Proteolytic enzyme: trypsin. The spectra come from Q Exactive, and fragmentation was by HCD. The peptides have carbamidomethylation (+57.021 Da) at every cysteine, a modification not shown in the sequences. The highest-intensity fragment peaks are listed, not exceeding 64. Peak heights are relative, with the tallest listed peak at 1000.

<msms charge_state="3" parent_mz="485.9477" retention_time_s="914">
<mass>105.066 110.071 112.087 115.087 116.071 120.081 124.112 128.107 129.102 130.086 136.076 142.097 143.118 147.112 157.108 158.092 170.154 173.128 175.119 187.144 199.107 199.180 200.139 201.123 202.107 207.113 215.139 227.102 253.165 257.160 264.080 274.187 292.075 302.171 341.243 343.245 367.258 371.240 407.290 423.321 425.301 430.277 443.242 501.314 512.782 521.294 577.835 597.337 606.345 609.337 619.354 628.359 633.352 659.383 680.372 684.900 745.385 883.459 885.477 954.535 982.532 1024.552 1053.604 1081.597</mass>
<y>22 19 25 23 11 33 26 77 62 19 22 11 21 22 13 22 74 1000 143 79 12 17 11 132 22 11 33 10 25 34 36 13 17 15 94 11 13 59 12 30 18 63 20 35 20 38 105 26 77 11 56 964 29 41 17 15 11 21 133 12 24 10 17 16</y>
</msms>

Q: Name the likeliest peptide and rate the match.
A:
* SITLRPEGTAGVVR (confidence 0.85)
* SLTLRPEGTAGVVR (confidence 0.15)

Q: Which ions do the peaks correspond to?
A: 112.09 [immonium R-NH3], 157.11 [y1-H2O], 158.09 [y1-NH3], 173.13 [a2], 175.12 [y1], 187.14 [internal-IT-CO], 199.11 [internal-PE-CO], 201.12 [b2], 215.14 [internal-IT], 227.10 [internal-PE], 257.16 [y2-NH3], 274.19 [y2], 302.17 [b3], 371.24 [internal-TLR], 430.28 [y4], 443.24 [y9^2+], 501.31 [y5], 512.78 [y10-NH3^2+], 521.29 [y10^2+], 577.84 [y11^2+], 619.35 [y12-H2O^2+], 628.36 [y12^2+], 659.38 [y7], 684.90 [y13^2+], 885.48 [y9], 1024.55 [y10-NH3]

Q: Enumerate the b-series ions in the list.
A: b2 and b3.

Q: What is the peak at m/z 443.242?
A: m/z 443.242 is assigned as y9^2+, that is, the last 9 residues (PEGTAGVVR), charge 2+.

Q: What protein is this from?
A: Histidine--tRNA ligase (hisS, A3DF35, Acetivibrio thermocellus), residues 75 to 88 (not unique: other genes encoding it, 1).